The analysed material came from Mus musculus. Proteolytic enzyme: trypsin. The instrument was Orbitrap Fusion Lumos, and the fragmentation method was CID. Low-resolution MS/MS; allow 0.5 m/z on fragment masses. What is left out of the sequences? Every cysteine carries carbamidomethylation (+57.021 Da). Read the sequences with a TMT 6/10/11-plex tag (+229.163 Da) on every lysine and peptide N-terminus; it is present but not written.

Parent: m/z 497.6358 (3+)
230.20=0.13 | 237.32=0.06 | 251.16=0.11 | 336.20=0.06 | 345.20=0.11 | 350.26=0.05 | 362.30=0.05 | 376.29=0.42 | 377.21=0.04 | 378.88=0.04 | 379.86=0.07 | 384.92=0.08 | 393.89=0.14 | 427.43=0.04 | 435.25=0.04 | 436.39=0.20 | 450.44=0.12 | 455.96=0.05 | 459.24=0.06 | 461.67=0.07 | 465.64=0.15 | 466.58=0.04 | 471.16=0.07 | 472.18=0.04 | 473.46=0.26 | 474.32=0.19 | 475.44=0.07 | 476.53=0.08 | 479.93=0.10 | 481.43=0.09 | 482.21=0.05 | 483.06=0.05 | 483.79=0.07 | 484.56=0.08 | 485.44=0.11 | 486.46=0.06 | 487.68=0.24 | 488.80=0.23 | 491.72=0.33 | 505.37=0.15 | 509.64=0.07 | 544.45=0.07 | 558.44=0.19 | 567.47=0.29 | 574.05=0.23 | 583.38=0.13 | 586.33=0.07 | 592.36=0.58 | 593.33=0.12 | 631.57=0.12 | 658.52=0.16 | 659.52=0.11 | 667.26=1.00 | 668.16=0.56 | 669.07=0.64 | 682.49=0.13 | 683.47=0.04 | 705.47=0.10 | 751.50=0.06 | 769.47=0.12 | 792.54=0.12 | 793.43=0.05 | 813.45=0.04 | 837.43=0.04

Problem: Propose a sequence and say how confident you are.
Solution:
1) DRVVSLSEK: 99%

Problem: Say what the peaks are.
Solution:
* 251.16 = b2 2+
* 345.20 = b1
* 350.26 = b4 2+
* 376.29 = y1
* 377.21 = y1 iso1
* 384.92 = b5-H2O 2+
* 393.89 = b5 2+
* 450.44 = b6 2+
* 473.46 = a2
* 491.72 = parent-H2O 3+
* 505.37 = y2
* 558.44 = b8 2+
* 574.05 = y8 2+
* 583.38 = b3-NH3
* 592.36 = y3
* 593.33 = y3 iso1
* 705.47 = y4
* 792.54 = y5
* 793.43 = y5 iso1

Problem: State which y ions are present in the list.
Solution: y1, y2, y3, y4, y5 and y8.

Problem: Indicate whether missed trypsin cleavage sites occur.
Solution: Number missed: 1, directly after R2.